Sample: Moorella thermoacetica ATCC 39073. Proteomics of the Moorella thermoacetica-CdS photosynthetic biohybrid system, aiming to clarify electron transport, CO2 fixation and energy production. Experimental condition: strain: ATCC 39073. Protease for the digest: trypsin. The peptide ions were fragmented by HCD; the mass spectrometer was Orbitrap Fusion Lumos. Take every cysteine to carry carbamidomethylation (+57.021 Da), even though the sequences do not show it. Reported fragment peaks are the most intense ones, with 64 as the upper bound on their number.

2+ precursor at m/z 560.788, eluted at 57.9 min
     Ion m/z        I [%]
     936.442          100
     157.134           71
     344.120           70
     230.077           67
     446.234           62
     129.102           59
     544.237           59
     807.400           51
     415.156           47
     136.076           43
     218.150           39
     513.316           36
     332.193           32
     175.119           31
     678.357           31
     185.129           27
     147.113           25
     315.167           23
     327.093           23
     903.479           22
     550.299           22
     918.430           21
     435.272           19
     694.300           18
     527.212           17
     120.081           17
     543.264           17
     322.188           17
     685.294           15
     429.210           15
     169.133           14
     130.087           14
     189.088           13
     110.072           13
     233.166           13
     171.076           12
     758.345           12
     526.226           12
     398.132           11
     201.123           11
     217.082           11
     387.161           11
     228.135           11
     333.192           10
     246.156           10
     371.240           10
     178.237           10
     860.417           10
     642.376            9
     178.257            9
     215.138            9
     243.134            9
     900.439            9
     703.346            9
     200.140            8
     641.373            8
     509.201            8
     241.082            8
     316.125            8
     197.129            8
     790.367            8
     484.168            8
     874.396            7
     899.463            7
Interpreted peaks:
- 120.08: imm(F)
- 157.13: a(2)
- 175.12: y(1)
- 185.13: b(2)
- 322.19: y(2)
- 435.27: y(3)
- 550.30: y(4)
- 678.36: y(5)
- 790.37: y(6)-NH3
- 807.40: y(6)
- 918.43: y(7)-H2O
- 936.44: y(7)
Likeliest peptide: ALEEQDIFR
Confidence in the match: 99%
Calculated mass: 1119.5560 Da
Intensity explained: 29%
Cleavages seen: 7 of 8
Neutral mass: 1119.561 Da
Residues whose order the peaks leave open: A1-L2